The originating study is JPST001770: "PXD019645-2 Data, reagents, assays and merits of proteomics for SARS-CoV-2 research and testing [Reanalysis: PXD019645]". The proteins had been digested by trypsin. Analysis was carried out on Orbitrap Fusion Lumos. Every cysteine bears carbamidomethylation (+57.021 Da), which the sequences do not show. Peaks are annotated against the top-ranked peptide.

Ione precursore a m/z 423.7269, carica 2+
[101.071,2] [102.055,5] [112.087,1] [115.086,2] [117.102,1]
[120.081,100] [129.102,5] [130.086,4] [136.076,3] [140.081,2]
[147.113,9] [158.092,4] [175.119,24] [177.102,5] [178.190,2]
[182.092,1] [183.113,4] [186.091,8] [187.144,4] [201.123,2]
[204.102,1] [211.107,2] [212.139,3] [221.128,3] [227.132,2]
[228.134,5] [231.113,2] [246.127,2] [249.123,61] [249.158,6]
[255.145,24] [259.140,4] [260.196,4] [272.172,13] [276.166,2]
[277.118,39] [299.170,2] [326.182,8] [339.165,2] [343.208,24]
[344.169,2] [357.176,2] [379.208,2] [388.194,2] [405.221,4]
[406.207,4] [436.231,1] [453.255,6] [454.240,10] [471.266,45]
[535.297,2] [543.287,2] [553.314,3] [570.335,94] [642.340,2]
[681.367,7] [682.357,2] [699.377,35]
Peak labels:
y1+ +R: 175.119
y2+ +P: 272.172
y3+ +A: 343.208
y4+ +Q: 471.266
y5+ +V: 570.335
y6+ +E: 699.377
b2+ +FE: 277.118
y1-NH3+: 158.092
y2-NH3+: 255.145
y3-NH3+: 326.182
y4-H2O+: 453.255
y4-NH3+: 454.240
y5-NH3+: 553.314
y6-H2O+: 681.367
y6-NH3+: 682.357
a2+: 249.123
int VQ: 228.134
int VQA: 299.170
int EVQ-H2O: 339.165
int EVQ: 357.176
imm Q: 101.071
imm E: 102.055
imm R-NH3: 112.087
imm F: 120.081
Suggested sequence: FEVQAPR 99%
Modified residues: none
Elemental formula: C38H59N11O11
Monoisotopic mass: 845.4396 Da
Precursor error: -0.4 ppm
Share of listed intensity explained: 83%
Backbone bonds with an ion: 6 of 6
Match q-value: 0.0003
Residues the ladder does not order: none